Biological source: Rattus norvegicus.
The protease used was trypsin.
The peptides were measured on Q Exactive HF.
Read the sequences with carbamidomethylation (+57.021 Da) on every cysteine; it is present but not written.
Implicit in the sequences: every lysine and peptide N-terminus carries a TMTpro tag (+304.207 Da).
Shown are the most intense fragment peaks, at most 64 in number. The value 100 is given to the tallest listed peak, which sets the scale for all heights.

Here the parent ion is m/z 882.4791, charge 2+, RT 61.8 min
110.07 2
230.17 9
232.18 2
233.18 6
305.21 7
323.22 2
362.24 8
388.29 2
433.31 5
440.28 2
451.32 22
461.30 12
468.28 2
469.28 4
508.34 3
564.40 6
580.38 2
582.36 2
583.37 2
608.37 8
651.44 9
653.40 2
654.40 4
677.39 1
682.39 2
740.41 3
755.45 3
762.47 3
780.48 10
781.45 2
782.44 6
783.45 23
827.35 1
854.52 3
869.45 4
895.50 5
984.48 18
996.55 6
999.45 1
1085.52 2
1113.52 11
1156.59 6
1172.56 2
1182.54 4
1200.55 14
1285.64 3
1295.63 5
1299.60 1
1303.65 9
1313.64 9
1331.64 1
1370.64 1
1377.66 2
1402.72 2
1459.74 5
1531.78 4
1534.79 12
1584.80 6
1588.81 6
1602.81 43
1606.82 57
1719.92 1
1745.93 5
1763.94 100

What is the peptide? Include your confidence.
#1 GVFCTDESIK (0.99)

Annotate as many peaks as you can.
305.21: whole tag | 362.24: b1 | 433.31: a2 | 451.32: y1 | 461.30: b2 | 564.40: y2 | 580.38: a3 | 608.37: b3 | 651.44: y3 | 762.47: y4-H2O | 780.48: y4 | 869.45: b5 | 895.50: y5 | 984.48: b6 | 996.55: y6 | 1085.52: a7 | 1113.52: b7 | 1156.59: y7 | 1172.56: a8 | 1182.54: b8-H2O | 1200.55: b8 | 1285.64: y8-H2O | 1295.63: b9-H2O | 1303.65: y8 | 1313.64: b9 | 1402.72: y9 | 1763.94: p

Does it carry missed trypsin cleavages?
Missed cleavages: none.

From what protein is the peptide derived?
Phospholipid phosphatase 1 (Plpp1, O08564), residues 37 to 46.

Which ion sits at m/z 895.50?
It is y5 at m/z 895.50: the last 5 residues (DESIK), charge 1+.

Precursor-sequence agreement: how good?
The theoretical value, m/z 882.4783, yields a relative error of +0.9 ppm.